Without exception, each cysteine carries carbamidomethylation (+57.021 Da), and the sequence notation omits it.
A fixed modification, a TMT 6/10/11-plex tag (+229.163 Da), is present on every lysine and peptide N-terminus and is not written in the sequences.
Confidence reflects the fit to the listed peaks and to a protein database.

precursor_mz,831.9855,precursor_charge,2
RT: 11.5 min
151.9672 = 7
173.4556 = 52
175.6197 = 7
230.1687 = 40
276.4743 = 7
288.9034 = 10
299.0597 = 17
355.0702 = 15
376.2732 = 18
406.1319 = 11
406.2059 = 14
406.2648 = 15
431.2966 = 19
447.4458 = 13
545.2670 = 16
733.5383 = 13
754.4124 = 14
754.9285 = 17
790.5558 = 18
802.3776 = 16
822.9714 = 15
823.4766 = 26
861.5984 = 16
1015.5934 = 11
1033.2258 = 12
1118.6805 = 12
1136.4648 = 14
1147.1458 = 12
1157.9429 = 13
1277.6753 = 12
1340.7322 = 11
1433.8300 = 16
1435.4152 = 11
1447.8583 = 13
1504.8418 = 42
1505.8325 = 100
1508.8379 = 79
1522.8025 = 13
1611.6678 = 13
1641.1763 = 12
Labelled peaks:
mz,ion
230.1687,whole tag
823.4766,precursor-NH3^2
431.2966,y4^2
376.2732,y1
790.5558,y3
861.5984,y4
802.3776,b5
545.2670,b3
822.9714,precursor-H2O^2
733.5383,y2
1118.6805,y6
Plausible peptides:
  GEEQEAGKK (99%)
Modified residues: only the fixed ones; Elemental formula: C63[13C]12H126N15[15N]3O23; Stretches of unproven order: G1-E3, Q4-E5

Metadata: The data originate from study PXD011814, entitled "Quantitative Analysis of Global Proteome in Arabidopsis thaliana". The sample originates from Arabidopsis thaliana. Quantitative proteomics of Arabidopsis thaliana seedlings comparing the gr1 mutant with wild type. Samples were TMT 6-plex labelled, pooled and fractionated by high pH reverse-phase HPLC, so each run is one fraction of the mixed sample. Experimental condition: material: seedling. Protein cleavage by trypsin. Spectra were acquired by HCD fragmentation; the instrument was Q Exactive.